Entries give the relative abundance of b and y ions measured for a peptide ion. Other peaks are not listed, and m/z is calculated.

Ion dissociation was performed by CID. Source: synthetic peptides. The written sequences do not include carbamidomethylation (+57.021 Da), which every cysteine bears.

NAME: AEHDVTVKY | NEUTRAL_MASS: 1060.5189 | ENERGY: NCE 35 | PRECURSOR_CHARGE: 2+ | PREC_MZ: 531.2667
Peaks
182.081 ... 0.048 [y1] / 201.087 ... 0.023 [b2] / 305.184 ... 0.001 [y5^2] / 310.176 ... 0.200 [y2] / 327.148 ... 0.001 [b6^2] / 338.146 ... 0.070 [b3]
362.697 ... 0.005 [y6^2] / 376.682 ... 0.001 [b7^2] / 409.245 ... 0.045 [y3] / 431.227 ... 1.000 [y7^2] / 440.730 ... 0.088 [b8^2] / 453.173 ... 0.099 [b4]
495.748 ... 0.042 [y8^2] / 510.292 ... 0.080 [y4] / 552.241 ... 0.183 [b5] / 609.361 ... 0.094 [y5] / 653.289 ... 0.126 [b6] / 724.388 ... 0.185 [y6]
752.357 ... 0.530 [b7] / 861.446 ... 0.104 [y7] / 880.452 ... 0.064 [b8] / 990.489 ... 0.002 [y8]
//

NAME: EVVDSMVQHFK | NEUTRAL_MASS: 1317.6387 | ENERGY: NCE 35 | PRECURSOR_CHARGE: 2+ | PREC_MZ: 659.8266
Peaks
229.118 ... 0.116 [b2] / 294.181 ... 0.141 [y2] / 328.187 ... 0.036 [b3] / 395.207 ... 0.025 [y6^2] / 431.240 ... 0.294 [y3] / 438.723 ... 0.196 [y7^2]
443.214 ... 0.080 [b4] / 496.237 ... 0.211 [y8^2] / 513.240 ... 0.027 [b9^2] / 530.246 ... 0.063 [b5] / 545.771 ... 1.000 [y9^2] / 559.299 ... 0.321 [y4]
595.305 ... 0.165 [y10^2] / 661.286 ... 0.001 [b6] / 760.355 ... 0.076 [b7] / 789.408 ... 0.190 [y6] / 876.440 ... 0.504 [y7] / 888.413 ... 0.059 [b8]
991.467 ... 0.689 [y8] / 1025.472 ... 0.206 [b9] / 1090.535 ... 0.427 [y9] / 1172.541 ... 0.137 [b10] / 1189.603 ... 0.015 [y10]
//

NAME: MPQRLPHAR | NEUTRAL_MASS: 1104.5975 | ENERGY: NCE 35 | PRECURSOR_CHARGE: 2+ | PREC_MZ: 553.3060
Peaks
175.119 ... 0.130 [y1] / 229.101 ... 0.279 [b2] / 246.156 ... 0.524 [y2] / 257.134 ... 0.101 [b4^2] / 297.180 ... 0.032 [y5^2] / 313.676 ... 0.057 [b5^2]
357.159 ... 0.505 [b3] / 362.202 ... 0.075 [b6^2] / 375.230 ... 0.234 [y6^2] / 383.215 ... 0.077 [y3] / 430.732 ... 0.740 [b7^2] / 439.259 ... 0.421 [y7^2]
466.250 ... 0.103 [b8^2] / 480.268 ... 0.135 [y4] / 487.786 ... 0.096 [y8^2] / 513.260 ... 0.278 [b4] / 593.352 ... 0.041 [y5] / 626.344 ... 0.008 [b5]
723.397 ... 0.012 [b6] / 749.453 ... 1.000 [y6] / 860.456 ... 0.405 [b7] / 877.511 ... 0.202 [y7] / 931.493 ... 0.134 [b8] / 974.564 ... 0.005 [y8]
//

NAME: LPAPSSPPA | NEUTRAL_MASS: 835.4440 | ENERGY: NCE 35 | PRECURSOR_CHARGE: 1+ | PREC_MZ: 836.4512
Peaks
282.181 ... 0.033 [b3] / 284.160 ... 0.560 [y3] / 371.193 ... 0.117 [y4] / 379.234 ... 0.028 [b4] / 458.225 ... 0.004 [y5] / 466.266 ... 0.070 [b5]
553.298 ... 0.592 [b6] / 555.277 ... 1.000 [y6] / 626.314 ... 0.167 [y7] / 650.351 ... 0.080 [b7] / 723.367 ... 0.117 [y8] / 747.404 ... 0.038 [b8]
//

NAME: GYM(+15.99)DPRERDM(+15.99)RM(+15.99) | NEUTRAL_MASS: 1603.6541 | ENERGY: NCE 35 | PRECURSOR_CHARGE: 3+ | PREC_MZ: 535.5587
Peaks
166.053 ... 0.015 [y1] / 221.092 ... 0.031 [b2] / 235.099 ... 0.002 [y3^2] / 292.612 ... 0.004 [y4^2] / 322.154 ... 0.011 [y2] / 368.127 ... 0.043 [b3]
368.658 ... 0.102 [b6^2] / 370.663 ... 0.057 [y5^2] / 435.184 ... 0.039 [y6^2] / 469.190 ... 0.243 [y3] / 483.154 ... 0.408 [b4] / 511.230 ... 0.044 [b8^2]
561.761 ... 1.000 [y8^2] / 568.743 ... 0.470 [b9^2] / 580.207 ... 0.009 [b5] / 584.217 ... 0.018 [y4] / 619.274 ... 0.023 [y9^2] / 642.261 ... 0.016 [b10^2]
692.792 ... 0.030 [y10^2] / 720.311 ... 0.037 [b11^2] / 736.308 ... 0.005 [b6] / 774.324 ... 0.002 [y11^2] / 865.351 ... 0.018 [b7] / 869.360 ... 0.004 [y6]
1136.479 ... 0.001 [b9]
//

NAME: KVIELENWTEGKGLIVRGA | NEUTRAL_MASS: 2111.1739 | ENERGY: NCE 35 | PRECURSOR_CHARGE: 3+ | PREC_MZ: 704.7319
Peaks
228.171 ... 0.012 [b2] / 258.169 ... 0.001 [y5^2] / 292.194 ... 0.001 [b5^2] / 303.178 ... 0.016 [y3] / 341.255 ... 0.018 [b3] / 343.221 ... 0.002 [y7^2]
402.246 ... 0.046 [y4] / 407.269 ... 0.018 [y8^2] / 435.780 ... 0.032 [y9^2] / 470.297 ... 0.019 [b4] / 500.301 ... 0.018 [y10^2] / 515.330 ... 0.082 [y5]
550.825 ... 0.036 [y11^2] / 557.301 ... 0.007 [b9^2] / 583.381 ... 0.033 [b5] / 621.822 ... 0.006 [b10^2] / 628.414 ... 0.059 [y6] / 643.864 ... 0.017 [y12^2]
650.333 ... 0.010 [b11^2] / 685.436 ... 0.301 [y7] / 712.424 ... 0.019 [b6] / 714.380 ... 0.014 [b12^2] / 742.891 ... 0.012 [b13^2] / 765.407 ... 0.146 [y14^2]
799.433 ... 0.015 [b14^2] / 813.531 ... 0.040 [y8] / 821.949 ... 0.264 [y15^2] / 826.467 ... 0.019 [b7] / 855.975 ... 0.012 [b15^2] / 870.552 ... 0.102 [y9]
886.471 ... 0.314 [y16^2] / 905.509 ... 0.014 [b16^2] / 943.013 ... 1.000 [y17^2] / 983.560 ... 0.029 [b17^2] / 992.547 ... 0.627 [y18^2] / 999.595 ... 0.053 [y10]
1012.546 ... 0.028 [b8] / 1100.642 ... 0.039 [y11] / 1113.594 ... 0.021 [b9] / 1242.636 ... 0.041 [b10] / 1286.722 ... 0.010 [y12] / 1299.658 ... 0.022 [b11]
1400.765 ... 0.007 [y13] / 1427.753 ... 0.001 [b12] / 1484.774 ... 0.003 [b13] / 1529.807 ... 0.002 [y14] / 1597.858 ... 0.001 [b14] / 1642.891 ... 0.001 [y15]
1771.934 ... 0.001 [y16] / 1810.011 ... 0.001 [b16]
//

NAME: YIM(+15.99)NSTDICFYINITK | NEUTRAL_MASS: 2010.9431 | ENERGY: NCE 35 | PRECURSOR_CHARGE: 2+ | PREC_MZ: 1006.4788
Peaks
361.245 ... 0.039 [y3] / 424.190 ... 0.129 [b3] / 475.287 ... 0.312 [y4] / 538.233 ... 0.073 [b4] / 586.313 ... 0.008 [y9^2] / 588.372 ... 0.276 [y5]
625.265 ... 0.140 [b5] / 694.350 ... 0.008 [y11^2] / 726.313 ... 0.049 [b6] / 751.435 ... 0.404 [y6] / 841.340 ... 0.225 [b7] / 868.405 ... 0.476 [y14^2]
898.503 ... 0.319 [y7] / 924.947 ... 0.076 [y15^2] / 954.424 ... 0.317 [b8] / 1058.534 ... 1.000 [y8] / 1114.454 ... 0.092 [b9] / 1171.618 ... 0.334 [y9]
1261.523 ... 0.153 [b10] / 1286.645 ... 0.433 [y10] / 1387.693 ... 0.438 [y11] / 1424.586 ... 0.106 [b11] / 1474.725 ... 0.156 [y12] / 1537.670 ... 0.219 [b12]
1588.768 ... 0.292 [y13] / 1651.713 ... 0.071 [b13] / 1735.803 ... 0.031 [y14] / 1764.797 ... 0.121 [b14] / 1848.887 ... 0.008 [y15] / 1865.845 ... 0.038 [b15]
//

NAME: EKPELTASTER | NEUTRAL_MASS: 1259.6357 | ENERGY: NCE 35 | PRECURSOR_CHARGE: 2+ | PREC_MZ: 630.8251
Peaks
175.119 ... 0.001 [y1] / 258.145 ... 0.017 [b2] / 282.143 ... 0.001 [y5^2] / 299.166 ... 0.001 [b5^2] / 304.162 ... 0.007 [y2] / 332.667 ... 0.001 [y6^2]
349.690 ... 0.001 [b6^2] / 355.198 ... 0.004 [b3] / 389.209 ... 0.001 [y7^2] / 405.209 ... 0.024 [y3] / 453.730 ... 0.001 [y8^2] / 479.248 ... 0.001 [b9^2]
484.240 ... 0.024 [b4] / 492.241 ... 0.082 [y4] / 502.256 ... 0.530 [y9^2] / 543.769 ... 0.004 [b10^2] / 563.278 ... 0.129 [y5] / 566.304 ... 0.117 [y10^2]
597.324 ... 0.043 [b5] / 664.326 ... 0.250 [y6] / 698.372 ... 0.016 [b6] / 769.409 ... 0.011 [b7] / 777.410 ... 0.156 [y7] / 856.441 ... 0.006 [b8]
906.453 ... 0.048 [y8] / 957.489 ... 0.002 [b9] / 1003.505 ... 1.000 [y9] / 1086.531 ... 0.014 [b10] / 1131.600 ... 0.001 [y10]
//